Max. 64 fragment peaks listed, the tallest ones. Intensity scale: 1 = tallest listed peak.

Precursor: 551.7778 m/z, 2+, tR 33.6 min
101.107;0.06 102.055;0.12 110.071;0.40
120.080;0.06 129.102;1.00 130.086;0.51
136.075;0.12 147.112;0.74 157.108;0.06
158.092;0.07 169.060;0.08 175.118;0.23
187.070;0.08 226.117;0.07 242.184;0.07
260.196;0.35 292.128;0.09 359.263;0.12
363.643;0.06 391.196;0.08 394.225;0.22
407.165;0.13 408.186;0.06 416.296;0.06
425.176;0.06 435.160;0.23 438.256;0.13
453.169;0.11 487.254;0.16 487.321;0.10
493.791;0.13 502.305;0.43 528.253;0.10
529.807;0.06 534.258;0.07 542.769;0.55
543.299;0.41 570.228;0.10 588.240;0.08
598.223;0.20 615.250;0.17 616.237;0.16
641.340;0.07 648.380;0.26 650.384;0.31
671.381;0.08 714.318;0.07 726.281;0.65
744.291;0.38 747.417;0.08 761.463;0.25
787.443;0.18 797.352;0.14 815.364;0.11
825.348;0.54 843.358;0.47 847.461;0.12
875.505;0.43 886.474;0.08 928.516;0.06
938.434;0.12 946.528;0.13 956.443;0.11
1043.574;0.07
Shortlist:
- EGEHYQVLK | 99%
Modifications: none; Formula: C49H75N13O16; Theoretical neutral mass: 1101.5455 Da; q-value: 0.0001; Protein: Thiol:disulfide interchange protein DsbA (dsbA, P32557); Residues: 24-32; Measured neutral mass: 1101.541 Da
Fragment ions: 129.102: y1-H2O; 147.112: y1; 726.281: b6-H2O; 542.769: precursor-H2O++; 825.348: b7-H2O; 130.086: y1-NH3; 843.358: b7; 110.071: imm H; 744.291: b6; 260.196: y2; 650.384: y5; 435.160: b4-H2O; 394.225: y6++; 598.223: b5-H2O; 787.443: y6; 487.254: y8++; 616.237: b5; 938.434: b8-H2O; 359.263: y3; 102.055: a1; 136.075: imm Y; 956.443: b8; 453.169: b4; 815.364: a7; 487.321: y4; 528.253: internal-HYQV; 292.128: internal-YQ; 588.240: a5; 169.060: b2-H2O; 391.196: internal-YQV; 187.070: b2; 242.184: y2-H2O; 363.643: b6-H2O++; 101.107: imm K; 425.176: a4

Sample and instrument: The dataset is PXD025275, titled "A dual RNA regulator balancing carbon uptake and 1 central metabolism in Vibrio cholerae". Sample source (organism): Vibrio cholerae O1 biovar El Tor str. N16961. Experimental condition: material: cell lysate immunoprecipitate; genotype: wild type with SPA-tagged vcdP over-expression plasmid; treatment: anti-FLAG pull-down; medium: LB; time: mid-log phase. Enzyme used for proteolysis: trypsin. Peptides were fragmented with HCD and the spectra were recorded on Q Exactive Plus.